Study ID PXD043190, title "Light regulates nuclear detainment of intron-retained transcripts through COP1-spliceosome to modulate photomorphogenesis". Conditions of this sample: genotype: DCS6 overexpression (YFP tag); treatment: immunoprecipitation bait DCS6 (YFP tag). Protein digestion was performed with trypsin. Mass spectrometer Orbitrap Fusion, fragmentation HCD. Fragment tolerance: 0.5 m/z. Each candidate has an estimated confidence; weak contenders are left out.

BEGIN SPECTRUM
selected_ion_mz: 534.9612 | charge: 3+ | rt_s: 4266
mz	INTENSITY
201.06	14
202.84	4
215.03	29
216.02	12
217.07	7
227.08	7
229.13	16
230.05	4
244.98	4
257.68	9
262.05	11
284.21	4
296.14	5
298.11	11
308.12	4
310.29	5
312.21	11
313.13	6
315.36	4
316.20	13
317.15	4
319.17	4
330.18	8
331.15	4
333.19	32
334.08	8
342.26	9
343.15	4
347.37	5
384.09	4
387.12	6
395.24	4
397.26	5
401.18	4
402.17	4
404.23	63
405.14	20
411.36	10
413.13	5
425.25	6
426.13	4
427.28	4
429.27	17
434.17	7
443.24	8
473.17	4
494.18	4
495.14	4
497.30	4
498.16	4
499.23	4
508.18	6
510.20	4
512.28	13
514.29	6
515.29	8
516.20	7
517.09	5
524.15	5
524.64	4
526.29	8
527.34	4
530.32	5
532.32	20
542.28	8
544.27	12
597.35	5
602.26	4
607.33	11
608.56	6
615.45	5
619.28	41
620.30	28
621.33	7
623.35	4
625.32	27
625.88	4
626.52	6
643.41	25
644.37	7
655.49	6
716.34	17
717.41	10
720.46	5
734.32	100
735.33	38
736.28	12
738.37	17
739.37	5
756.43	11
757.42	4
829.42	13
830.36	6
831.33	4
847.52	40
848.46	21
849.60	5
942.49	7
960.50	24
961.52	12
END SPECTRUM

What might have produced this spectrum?
TLLDTVLLDSQAASR
Confidence: secure
Close rivals: none

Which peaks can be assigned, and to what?
* 734.32 = y(7)
* 404.23 = y(4)
* 619.28 = y(6)
* 847.52 = y(8)
* 735.33 = y(7) isotope
* 333.19 = y(3)
* 215.03 = b(2)
* 625.32 = b(6)-H2O
* 643.41 = b(6)
* 960.50 = y(9)
* 848.46 = y(8) isotope
* 532.32 = y(5)
* 405.14 = y(4) isotope
* 716.34 = y(7)-H2O
* 316.20 = y(3)-NH3
* 829.42 = y(8)-H2O
* 961.52 = y(9) isotope
* 544.27 = b(5)
* 262.05 = y(2)
* 756.43 = b(7)
* 717.41 = y(7)-H2O isotope
* 443.24 = b(4)
* 515.29 = y(5)-NH3
* 526.29 = b(5)-H2O
* 644.37 = b(6) isotope
* 425.25 = b(4)-H2O
* 514.29 = y(5)-H2O
* 530.32 = y(10) 2+
* 757.42 = b(7) isotope